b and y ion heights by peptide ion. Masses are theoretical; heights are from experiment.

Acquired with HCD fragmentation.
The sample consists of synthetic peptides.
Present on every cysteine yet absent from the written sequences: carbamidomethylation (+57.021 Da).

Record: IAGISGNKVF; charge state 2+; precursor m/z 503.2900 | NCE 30
166.086:49.0 <y1>
185.128:95.0 <b2>
242.150:100.0 <b3>
265.155:7.0 <y2>
326.177:1.0 <y6^2>
355.234:11.0 <b4>
371.216:4.0 <b8^2>
382.719:3.0 <y7^2>
393.250:11.0 <y3>
442.266:3.0 <b5>
446.748:2.0 <y9^2>
499.287:1.0 <b6>
507.293:3.0 <y4>
564.314:17.0 <y5>
613.330:2.0 <b7>
651.346:86.0 <y6>
741.425:15.0 <b8>
764.430:9.0 <y7>
821.452:81.0 <y8>
840.494:21.0 <b9>
892.489:46.0 <y9>

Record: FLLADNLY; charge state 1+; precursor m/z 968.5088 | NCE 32
182.081:3.0 <y1>
261.160:100.0 <b2>
295.165:12.0 <y2>
374.244:38.0 <b3>
445.281:9.0 <b4>
560.308:35.0 <b5>
674.351:15.0 <b6>
708.356:4.0 <y6>
787.435:14.0 <b7>

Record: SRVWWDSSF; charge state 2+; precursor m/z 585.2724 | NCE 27
166.086:100.0 <y1>
244.140:5.0 <b2>
253.118:56.0 <y2>
340.150:7.0 <y3>
343.209:7.0 <b3>
415.701:5.0 <b6^2>
455.177:3.0 <y4>
529.288:28.0 <b4>
641.257:4.0 <y5>
715.367:22.0 <b5>
830.394:47.0 <b6>
917.426:45.0 <b7>
1004.458:54.0 <b8>

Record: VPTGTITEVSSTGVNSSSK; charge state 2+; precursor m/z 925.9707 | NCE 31
197.128:30.0 <b2>
234.145:26.0 <y2>
355.198:25.0 <b4>
408.209:36.0 <y4>
456.245:29.0 <b5>
522.252:44.0 <y5>
678.342:39.0 <y7>
799.420:42.0 <b8>
866.421:32.0 <y9>
876.437:46.0 <y18^2>
953.453:86.0 <y10>
1052.522:66.0 <y11>
1181.564:44.0 <y12>
1282.612:100.0 <y13>
1395.696:35.0 <y14>
1553.765:27.0 <y16>

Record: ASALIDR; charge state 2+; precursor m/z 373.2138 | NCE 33
159.076:42.0 <b2>
175.119:100.0 <y1>
230.114:6.0 <b3>
258.661:2.0 <y4^2>
290.146:25.0 <y2>
294.179:2.0 <y5^2>
343.198:2.0 <b4>
403.230:86.0 <y3>
516.314:74.0 <y4>
587.351:83.0 <y5>
674.383:28.0 <y6>

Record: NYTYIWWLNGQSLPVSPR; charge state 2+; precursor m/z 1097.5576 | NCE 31
175.119:5.0 <y1>
272.172:22.0 <y2>
278.114:38.0 <b2>
359.204:26.0 <y3>
379.161:17.0 <b3>
458.272:2.0 <y4>
542.225:9.0 <b4>
555.325:100.0 <y5>
655.309:10.0 <b5>
668.409:12.0 <y6>
755.441:18.0 <y7>
841.388:10.0 <b6>
883.500:7.0 <y8>
940.521:27.0 <y9>
1027.467:6.0 <b7>
1054.564:53.0 <y10>
1167.648:52.0 <y11>
1353.727:73.0 <y12>
1539.807:76.0 <y13>
1652.891:16.0 <y14>
1815.954:5.0 <y15>
1917.002:2.0 <y16>